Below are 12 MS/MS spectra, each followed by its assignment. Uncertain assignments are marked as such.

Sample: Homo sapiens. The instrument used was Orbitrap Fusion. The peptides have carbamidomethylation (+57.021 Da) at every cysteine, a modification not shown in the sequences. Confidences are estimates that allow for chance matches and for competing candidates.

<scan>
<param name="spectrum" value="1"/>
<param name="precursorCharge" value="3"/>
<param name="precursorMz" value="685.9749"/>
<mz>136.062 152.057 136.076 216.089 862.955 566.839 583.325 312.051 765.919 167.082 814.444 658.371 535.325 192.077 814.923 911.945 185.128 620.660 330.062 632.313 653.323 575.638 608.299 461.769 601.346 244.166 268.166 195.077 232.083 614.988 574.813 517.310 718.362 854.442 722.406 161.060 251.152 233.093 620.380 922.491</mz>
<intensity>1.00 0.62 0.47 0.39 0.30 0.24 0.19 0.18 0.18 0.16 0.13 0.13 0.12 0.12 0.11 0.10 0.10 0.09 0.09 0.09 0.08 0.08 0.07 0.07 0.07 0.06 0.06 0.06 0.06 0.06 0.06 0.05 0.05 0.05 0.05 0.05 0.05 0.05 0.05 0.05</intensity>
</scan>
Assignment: YS(+79.97)PSQNS(+79.97)PIHHIPSR(+10.01)R(+10.01), 0.98
Matched peaks:
imm Y	136.076
y1+	185.128
b2-H3PO4+	233.093
y4++	268.166
y7++	461.769
y4-H2O+	517.310
y4+	535.325
y9++	566.839
y10-H3PO4++	601.346
precursor-H3PO4+++	653.323
y11-H3PO4++	658.371
y12-H3PO4++	722.406
y13-H3PO4++	765.919
y14-H3PO4++	814.444

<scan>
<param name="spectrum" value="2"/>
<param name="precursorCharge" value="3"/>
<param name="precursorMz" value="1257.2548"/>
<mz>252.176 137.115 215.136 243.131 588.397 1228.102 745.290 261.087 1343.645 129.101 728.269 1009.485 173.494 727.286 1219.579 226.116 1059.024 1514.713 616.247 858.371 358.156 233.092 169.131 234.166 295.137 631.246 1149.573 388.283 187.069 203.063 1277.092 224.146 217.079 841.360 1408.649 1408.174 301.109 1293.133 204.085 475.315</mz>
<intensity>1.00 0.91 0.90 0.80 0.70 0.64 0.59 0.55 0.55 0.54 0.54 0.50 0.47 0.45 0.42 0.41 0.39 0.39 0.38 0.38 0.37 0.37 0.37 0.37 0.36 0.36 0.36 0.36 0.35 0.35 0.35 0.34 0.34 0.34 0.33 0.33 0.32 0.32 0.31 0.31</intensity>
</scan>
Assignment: unidentified

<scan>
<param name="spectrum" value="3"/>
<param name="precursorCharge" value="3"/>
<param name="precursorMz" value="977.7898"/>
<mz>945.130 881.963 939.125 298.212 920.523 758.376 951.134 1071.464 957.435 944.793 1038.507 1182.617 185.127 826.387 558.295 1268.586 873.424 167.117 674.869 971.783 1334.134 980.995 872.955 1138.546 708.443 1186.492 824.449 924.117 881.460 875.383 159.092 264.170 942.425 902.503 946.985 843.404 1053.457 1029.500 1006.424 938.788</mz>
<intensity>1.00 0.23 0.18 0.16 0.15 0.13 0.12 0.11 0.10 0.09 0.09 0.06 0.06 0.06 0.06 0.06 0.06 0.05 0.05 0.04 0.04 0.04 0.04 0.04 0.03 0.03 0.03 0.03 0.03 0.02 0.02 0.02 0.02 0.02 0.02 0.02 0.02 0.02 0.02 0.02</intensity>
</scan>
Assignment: R(+10.01)PLFLAPDFDR(+10.01)WLDES(+79.97)DAEMELR(+10.01), 0.99
Matched peaks:
imm W	159.092
y1-H2O+	167.117
y1+	185.127
b2+	264.170
y2+	298.212
y4+	558.295
b11++	674.869
b6+	708.443
y6+	758.376
b13++	824.449
y13-H3PO4++	826.387
b14-H2O++	872.955
y13++	875.383
b14++	881.963
b8+	920.523
y8-H3PO4+	942.425
precursor-H3PO4+++	945.130
y15-H3PO4++	957.435
precursor-H2O+++	971.783
b16-H3PO4++	980.995
y15++	1006.424
b17-H3PO4++	1038.507
y9-H3PO4+	1071.464
b19-H3PO4++	1138.546
b10+	1182.617
y10-H3PO4+	1186.492
b21-H3PO4++	1268.586
y22-H3PO4++	1334.134

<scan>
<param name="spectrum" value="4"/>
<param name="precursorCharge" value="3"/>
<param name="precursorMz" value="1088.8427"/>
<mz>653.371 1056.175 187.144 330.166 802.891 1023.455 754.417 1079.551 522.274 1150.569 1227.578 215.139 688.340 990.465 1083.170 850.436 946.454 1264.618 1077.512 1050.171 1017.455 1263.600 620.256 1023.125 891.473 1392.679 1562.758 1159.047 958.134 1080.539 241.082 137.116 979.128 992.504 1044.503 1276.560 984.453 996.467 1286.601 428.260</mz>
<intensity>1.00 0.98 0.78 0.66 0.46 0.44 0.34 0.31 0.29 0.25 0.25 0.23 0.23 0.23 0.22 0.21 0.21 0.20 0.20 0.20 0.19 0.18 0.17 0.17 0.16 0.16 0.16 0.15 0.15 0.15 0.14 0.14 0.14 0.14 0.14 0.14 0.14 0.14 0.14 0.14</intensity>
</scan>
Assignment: TIDLGAAAHYTGDK(+8.01)AS(+79.97)PDQNASTHTPQSSVK(+8.01), 0.98
Matched peaks:
y1-H2O+	137.116
a2+	187.144
b2+	215.139
b3+	330.166
y4+	428.260
y6+	653.371
y13-NH3++	688.340
y7+	754.417
y15++	802.891
b9+	850.436
y8+	891.473
y28+++	979.128
y9+	992.504
y29+++	1017.455
b21-H3PO4++	1044.503
precursor-H3PO4+++	1056.175
y21-H3PO4++	1077.512
y10+	1079.551
y10+ isotope	1080.539
precursor-NH3+++	1083.170
y11+	1150.569
y22-H3PO4++	1159.047
y23-H3PO4++	1227.578
y12+	1264.618
y23++	1276.560
b13+	1286.601
y13+	1392.679
b16-H3PO4+	1562.758

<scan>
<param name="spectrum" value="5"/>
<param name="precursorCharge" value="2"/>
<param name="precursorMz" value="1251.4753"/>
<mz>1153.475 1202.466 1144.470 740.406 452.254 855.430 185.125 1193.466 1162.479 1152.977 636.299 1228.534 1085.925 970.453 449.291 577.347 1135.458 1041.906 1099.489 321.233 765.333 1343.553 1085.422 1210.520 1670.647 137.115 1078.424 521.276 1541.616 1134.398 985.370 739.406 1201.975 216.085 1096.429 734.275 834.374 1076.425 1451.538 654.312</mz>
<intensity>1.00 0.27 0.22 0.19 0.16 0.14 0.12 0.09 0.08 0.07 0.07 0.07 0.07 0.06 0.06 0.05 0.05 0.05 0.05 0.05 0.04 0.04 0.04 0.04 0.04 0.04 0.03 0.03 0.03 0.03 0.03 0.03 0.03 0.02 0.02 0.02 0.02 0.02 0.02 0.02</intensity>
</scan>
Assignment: K(+8.01)SLDS(+79.97)DES(+79.97)EDEEDDYQQK(+8.01)R(+10.01), 0.90; or K(+8.01)S(+79.97)LDSDES(+79.97)EDEEDDYQQK(+8.01)R(+10.01), 0.05
Matched peaks for the first candidate:
y1+	185.125
y2+	321.233
y3+	449.291
b4+	452.254
b5-H3PO4+	521.276
y4+	577.347
b6-H3PO4+	636.299
b6+	734.275
y5+	740.406
b7-H3PO4+	765.333
y6+	855.430
y7+	970.453
y8+	1099.489
y18-H3PO4++	1134.398
precursor-H3PO4++	1202.466
y9-H2O+	1210.520
y9+	1228.534
y10+	1343.553
y12-H3PO4+	1541.616
y13-H3PO4+	1670.647

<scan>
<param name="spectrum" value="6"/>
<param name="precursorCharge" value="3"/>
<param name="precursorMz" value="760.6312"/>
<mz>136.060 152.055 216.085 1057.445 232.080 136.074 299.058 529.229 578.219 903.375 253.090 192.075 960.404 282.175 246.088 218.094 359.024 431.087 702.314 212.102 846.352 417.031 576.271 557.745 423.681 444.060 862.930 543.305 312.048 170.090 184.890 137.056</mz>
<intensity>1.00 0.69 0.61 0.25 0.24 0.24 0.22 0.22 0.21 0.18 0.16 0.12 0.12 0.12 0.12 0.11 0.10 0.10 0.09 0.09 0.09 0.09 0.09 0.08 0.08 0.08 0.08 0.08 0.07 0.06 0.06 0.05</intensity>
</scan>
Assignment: not identified

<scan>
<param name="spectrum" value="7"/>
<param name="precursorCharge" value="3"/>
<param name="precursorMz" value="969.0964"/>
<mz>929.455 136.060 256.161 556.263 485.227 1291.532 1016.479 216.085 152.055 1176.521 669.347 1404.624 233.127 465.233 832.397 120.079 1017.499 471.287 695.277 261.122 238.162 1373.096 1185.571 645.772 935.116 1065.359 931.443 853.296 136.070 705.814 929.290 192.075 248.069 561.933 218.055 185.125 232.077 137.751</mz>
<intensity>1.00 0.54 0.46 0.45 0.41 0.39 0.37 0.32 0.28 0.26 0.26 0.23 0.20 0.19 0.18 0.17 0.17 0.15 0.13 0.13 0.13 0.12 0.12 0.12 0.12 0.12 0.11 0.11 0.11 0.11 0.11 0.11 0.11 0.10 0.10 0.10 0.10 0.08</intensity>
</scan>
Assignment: TK(+8.01)S(+79.97)VSSMSEFESLLDCSPYLAGGDAR(+10.01), 0.25; or TK(+8.01)SVS(+79.97)SMSEFESLLDCSPYLAGGDAR(+10.01), 0.20; or TK(+8.01)SVSS(+79.97)MSEFESLLDCSPYLAGGDAR(+10.01), 0.20; or TK(+8.01)SVSSMS(+79.97)EFESLLDCSPYLAGGDAR(+10.01), 0.20; or anything else, 0.15
Matched peaks for the first candidate:
imm F	120.079
y1+	185.125
PY-CO internal	233.127
b2+	238.162
CS internal	248.069
y2+	256.161
PY internal	261.122
y9++	465.233
y5+	485.227
y6+	556.263
b12-H3PO4++	645.772
y7+	669.347
y8+	832.397
y9+	929.455
y10+	1016.479
y10+ isotope	1017.499
y11+	1176.521
y12+	1291.532
y13+	1404.624

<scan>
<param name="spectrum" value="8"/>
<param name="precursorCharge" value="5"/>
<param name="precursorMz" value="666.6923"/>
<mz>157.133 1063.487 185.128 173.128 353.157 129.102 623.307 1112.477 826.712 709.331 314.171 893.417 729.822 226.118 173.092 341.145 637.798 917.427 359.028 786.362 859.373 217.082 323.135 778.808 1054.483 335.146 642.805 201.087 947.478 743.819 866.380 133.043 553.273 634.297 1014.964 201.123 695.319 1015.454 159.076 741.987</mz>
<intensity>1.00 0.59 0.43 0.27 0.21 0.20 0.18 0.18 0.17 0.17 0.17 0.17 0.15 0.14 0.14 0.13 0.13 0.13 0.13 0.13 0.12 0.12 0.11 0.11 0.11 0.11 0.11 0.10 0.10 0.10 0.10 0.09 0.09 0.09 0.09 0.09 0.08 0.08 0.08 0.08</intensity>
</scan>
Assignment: unassigned

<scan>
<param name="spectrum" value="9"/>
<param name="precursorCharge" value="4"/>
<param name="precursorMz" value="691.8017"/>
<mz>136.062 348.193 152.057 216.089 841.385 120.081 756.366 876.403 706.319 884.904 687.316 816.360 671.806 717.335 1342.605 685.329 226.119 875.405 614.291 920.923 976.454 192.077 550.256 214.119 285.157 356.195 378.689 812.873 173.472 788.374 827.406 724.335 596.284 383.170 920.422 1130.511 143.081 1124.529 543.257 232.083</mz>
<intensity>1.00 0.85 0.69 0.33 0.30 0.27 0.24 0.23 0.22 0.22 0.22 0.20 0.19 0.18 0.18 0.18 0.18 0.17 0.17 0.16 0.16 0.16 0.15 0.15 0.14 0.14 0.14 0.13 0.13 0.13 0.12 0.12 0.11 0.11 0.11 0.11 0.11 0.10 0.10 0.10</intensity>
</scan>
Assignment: GGGSAAAAAAAAASGGGVS(+79.97)PDNSIEHSDYR(+10.01), 0.99
Matched peaks:
AA internal	143.081
AAA internal	214.119
AAAA internal	285.157
y2+	348.193
b6-H2O+	383.170
b8+	543.257
y4+	550.256
b9-H2O+	596.284
b9+	614.291
y11++	671.806
b10+	685.329
y5+	687.316
y12-H3PO4++	706.319
b11+	756.366
y15-H3PO4++	812.873
y6+	816.360
b12+	827.406
y16-H3PO4++	841.385
y17-H3PO4++	884.904
y18-H3PO4++	920.422
y18-H3PO4++ isotope	920.923
y9+	1130.511
y11+	1342.605

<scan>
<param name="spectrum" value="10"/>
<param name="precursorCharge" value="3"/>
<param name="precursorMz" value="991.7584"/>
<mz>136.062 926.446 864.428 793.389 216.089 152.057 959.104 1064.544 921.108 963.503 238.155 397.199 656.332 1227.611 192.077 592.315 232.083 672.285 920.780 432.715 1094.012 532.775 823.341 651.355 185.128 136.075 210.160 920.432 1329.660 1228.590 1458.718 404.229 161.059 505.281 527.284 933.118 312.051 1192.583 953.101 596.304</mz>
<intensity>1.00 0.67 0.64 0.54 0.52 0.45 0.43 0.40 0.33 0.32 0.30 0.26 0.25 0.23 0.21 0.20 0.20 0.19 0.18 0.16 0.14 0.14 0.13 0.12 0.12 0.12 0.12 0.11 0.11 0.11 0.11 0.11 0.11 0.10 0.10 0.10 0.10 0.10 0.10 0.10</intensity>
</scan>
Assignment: R(+10.01)APSTS(+79.97)PS(+79.97)FEGTQETYTVAHEENVR(+10.01), 0.30; or R(+10.01)APS(+79.97)TS(+79.97)PSFEGTQETYTVAHEENVR(+10.01), 0.15; or R(+10.01)APS(+79.97)TSPS(+79.97)FEGTQETYTVAHEENVR(+10.01), 0.15; or R(+10.01)APSTS(+79.97)PSFEGT(+79.97)QETYTVAHEENVR(+10.01), 0.10; or anything else, 0.30
Matched peaks for the first candidate:
imm Y	136.075
y1+	185.128
a2+	210.160
b2+	238.155
y6++	397.199
b4-H2O+	404.229
y7++	432.715
b5-H2O+	505.281
y4+	527.284
y9++	532.775
b6-H3PO4+	592.315
y5+	656.332
b6-H2O+	672.285
y6+	793.389
y7+	864.428
precursor-H3PO4+++	959.104
y8+	963.503
y9+	1064.544
y10+	1227.611

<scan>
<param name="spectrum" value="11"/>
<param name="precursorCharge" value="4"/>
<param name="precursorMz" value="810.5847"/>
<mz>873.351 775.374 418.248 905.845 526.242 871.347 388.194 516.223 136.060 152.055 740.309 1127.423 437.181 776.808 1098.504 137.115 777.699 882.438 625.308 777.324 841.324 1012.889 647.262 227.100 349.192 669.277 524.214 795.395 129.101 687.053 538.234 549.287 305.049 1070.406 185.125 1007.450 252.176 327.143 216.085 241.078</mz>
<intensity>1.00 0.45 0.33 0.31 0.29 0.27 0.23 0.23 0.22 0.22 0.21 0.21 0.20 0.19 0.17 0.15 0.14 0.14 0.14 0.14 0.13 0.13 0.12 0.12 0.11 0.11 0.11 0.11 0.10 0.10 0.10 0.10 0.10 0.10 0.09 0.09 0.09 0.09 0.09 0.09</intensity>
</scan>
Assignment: R(+10.01)CPNMAMK(+8.01)EADDDEEVDDNIPEMPS(+79.97)PK(+8.01), 0.99
Matched peaks:
y1-H2O+	137.115
PE internal	227.100
y2+	252.176
b2+	327.143
y7-H3PO4++	388.194
y4-H3PO4+	418.248
y7++	437.181
y4+	516.223
b4+	538.234
y5-H3PO4+	549.287
y5+	647.262
b5+	669.277
b6+	740.309
y7-H3PO4+	775.374
b13++	776.808
b14++	841.324
b7+	871.347
y7+	873.351
b15++	905.845
b8+	1007.450
b17++	1012.889
b18++	1070.406
b19++	1127.423

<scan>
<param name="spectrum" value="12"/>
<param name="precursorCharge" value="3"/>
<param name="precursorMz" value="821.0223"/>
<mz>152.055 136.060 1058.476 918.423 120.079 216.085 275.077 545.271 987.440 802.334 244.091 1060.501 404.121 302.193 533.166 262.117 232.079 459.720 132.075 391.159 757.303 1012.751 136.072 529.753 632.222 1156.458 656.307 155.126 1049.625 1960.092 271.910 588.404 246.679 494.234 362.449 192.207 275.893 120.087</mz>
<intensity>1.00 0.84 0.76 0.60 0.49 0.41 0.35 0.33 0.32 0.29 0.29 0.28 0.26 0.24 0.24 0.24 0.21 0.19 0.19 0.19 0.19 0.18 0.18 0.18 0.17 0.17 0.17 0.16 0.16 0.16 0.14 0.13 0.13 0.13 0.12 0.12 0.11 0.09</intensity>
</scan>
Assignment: NCEEVGLFNELAS(+79.97)PFENEFK(+8.01), 0.99
Matched peaks:
imm F	120.079
y1+	155.126
NE internal	244.091
FN internal	262.117
b2+	275.077
y2+	302.193
FNE internal	391.159
b3+	404.121
y7++	459.720
y8-H3PO4++	494.234
y9-H3PO4++	529.753
b4+	533.166
y4+	545.271
b5+	632.222
y5-H2O+	656.307
b7+	802.334
y7+	918.423
y8-H3PO4+	987.440
y9-H3PO4+	1058.476
y9+	1156.458